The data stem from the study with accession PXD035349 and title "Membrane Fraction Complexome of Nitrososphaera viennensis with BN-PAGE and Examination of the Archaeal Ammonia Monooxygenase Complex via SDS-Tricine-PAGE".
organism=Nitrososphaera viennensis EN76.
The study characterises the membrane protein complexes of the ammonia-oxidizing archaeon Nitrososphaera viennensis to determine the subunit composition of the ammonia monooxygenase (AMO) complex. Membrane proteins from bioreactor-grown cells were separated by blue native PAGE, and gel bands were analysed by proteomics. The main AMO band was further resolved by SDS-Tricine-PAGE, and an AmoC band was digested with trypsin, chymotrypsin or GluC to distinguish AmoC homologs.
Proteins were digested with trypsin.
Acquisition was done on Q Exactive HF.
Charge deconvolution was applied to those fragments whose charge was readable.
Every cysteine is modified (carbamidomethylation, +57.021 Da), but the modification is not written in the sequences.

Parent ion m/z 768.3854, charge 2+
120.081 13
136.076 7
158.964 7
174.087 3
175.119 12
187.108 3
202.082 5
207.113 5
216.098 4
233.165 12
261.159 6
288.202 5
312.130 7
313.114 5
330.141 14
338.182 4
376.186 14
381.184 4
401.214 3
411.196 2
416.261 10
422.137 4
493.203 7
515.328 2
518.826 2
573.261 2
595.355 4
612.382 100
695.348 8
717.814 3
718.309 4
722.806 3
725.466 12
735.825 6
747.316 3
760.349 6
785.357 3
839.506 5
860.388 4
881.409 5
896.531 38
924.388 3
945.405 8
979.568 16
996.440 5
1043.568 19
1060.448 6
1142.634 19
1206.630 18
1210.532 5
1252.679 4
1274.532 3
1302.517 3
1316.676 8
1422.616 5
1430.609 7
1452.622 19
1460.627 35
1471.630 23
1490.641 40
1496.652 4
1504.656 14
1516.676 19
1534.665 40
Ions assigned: 175.119 y1, 288.202 y2, 416.261 y3, 515.328 y4, 612.382 y5, 725.466 y6, 839.506 y7, 896.531 y8, 1043.568 y9, 1206.630 y10, 202.082 b2, 330.141 b3, 493.203 b4, 924.388 b8, 595.355 y5-NH3, 979.568 y9-CH4SO, 1142.634 y10-CH4SO, 312.130 b3-H2O, 313.114 b3-NH3, 860.388 b8-CH4SO, 174.087 a2, 216.098 int SQ, 136.076 Imm-Y
Assignment: NSQYM[Oxidation]GNIPVQLR
Chance of being right: 0.99
Modifications: oxidation on M5
Monoisotopic mass: 1534.7562 Da
Precursor mass error: +0.0 ppm
Bond coverage: 11 of 12
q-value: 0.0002
From protein: Uncharacterized protein (NVIE_012380, A0A060HQN3)
Position in protein: 69-81
Taxon: Nitrososphaera viennensis
Residues whose order the peaks leave open: N1-S2